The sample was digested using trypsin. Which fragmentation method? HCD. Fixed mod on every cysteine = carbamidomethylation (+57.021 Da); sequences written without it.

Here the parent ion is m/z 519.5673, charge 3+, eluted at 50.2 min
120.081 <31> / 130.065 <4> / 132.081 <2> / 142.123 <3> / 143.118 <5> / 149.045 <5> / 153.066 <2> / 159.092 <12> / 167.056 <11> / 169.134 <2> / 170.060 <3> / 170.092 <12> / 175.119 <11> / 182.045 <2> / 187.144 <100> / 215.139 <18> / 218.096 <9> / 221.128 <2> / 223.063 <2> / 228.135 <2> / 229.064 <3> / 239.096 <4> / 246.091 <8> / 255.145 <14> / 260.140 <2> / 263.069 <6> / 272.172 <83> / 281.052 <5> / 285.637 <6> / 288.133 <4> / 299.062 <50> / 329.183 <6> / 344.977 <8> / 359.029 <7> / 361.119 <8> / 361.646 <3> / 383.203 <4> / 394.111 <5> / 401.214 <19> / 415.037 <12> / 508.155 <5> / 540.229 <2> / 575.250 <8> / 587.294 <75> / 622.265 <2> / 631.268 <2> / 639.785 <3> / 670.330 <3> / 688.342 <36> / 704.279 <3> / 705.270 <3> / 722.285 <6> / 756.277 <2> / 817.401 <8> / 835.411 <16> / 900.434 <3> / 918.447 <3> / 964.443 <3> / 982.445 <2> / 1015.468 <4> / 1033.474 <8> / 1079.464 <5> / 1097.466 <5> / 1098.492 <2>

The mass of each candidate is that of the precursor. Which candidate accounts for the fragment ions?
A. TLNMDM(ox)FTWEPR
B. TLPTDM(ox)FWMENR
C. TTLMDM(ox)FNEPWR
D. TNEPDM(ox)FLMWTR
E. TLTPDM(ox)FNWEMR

Option A: TLNMDM(ox)FTWEPR. For the b and y ions, the match counts are 12 for A, 2 for B, 2 for C, 1 for D and 2 for E.

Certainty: confident
Identified fragments:
y1 175.119
y2 272.172
y3 401.214
y4 587.294
y5 688.342
y6 835.411
y7 982.445
y8 1097.466
b2 215.139
b3 329.183
b5 575.250
b6 722.285
y2-NH3 255.145
y3-H2O 383.203
y4-NH3^2 285.637
y5-H2O 670.330
y6-H2O 817.401
y7-CH4SO 918.447
y7-H2O 964.443
y8-CH4SO 1033.474
y8-H2O 1079.464
y8-H2O^2 540.229
b6-H2O 704.279
a2 187.144
internal-NM-CO 218.096
internal-LN 228.135
internal-NM 246.091
internal-TW-CO 260.140
internal-DM(ox) 263.069
internal-TW 288.133
internal-NMD 361.119
internal-MDM(ox) 394.111
internal-NMDM(ox) 508.155
Imm-F 120.081
Imm-W 159.092